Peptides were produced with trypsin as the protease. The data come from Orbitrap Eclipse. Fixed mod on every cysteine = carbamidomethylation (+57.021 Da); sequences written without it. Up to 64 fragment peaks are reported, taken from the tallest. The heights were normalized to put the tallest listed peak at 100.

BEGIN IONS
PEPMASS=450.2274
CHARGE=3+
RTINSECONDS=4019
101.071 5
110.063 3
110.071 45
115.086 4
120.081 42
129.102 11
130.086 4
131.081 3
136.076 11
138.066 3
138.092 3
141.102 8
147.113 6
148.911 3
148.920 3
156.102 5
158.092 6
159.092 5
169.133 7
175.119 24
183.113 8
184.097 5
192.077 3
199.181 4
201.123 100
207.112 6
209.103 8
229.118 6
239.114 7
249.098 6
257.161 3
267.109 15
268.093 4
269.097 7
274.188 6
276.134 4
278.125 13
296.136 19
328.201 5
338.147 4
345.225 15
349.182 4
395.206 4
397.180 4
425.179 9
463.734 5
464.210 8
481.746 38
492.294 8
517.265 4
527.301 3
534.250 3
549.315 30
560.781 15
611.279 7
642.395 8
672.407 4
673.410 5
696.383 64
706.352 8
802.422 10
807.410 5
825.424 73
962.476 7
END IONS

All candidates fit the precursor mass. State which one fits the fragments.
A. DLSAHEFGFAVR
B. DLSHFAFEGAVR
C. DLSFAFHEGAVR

Candidate A. Matched b and y ions by option: 11 for A, 6 for B and 7 for C.

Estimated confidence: high, 99%
Matched peaks: 201.123 = a2, 825.424 = y7, 696.383 = y6, 110.071 = imm H, 120.081 = imm F, 481.746 = y8(2+), 549.315 = y5, 175.119 = y1, 296.136 = int(SAH), 560.781 = y10(2+), 345.225 = y3, 267.109 = int(HE), 278.125 = int(SAH-H2O), 425.179 = int(SAHE), 209.103 = int(AH), 492.294 = y4, 239.114 = int(HE-CO), 158.092 = y1-NH3, 229.118 = b2, 274.188 = y2, 249.098 = int(HE-H2O), 807.410 = y7-H2O, 328.201 = y3-NH3, 338.147 = int(AHE), 517.265 = y9(2+), 276.134 = int(GFA), 257.161 = y2-NH3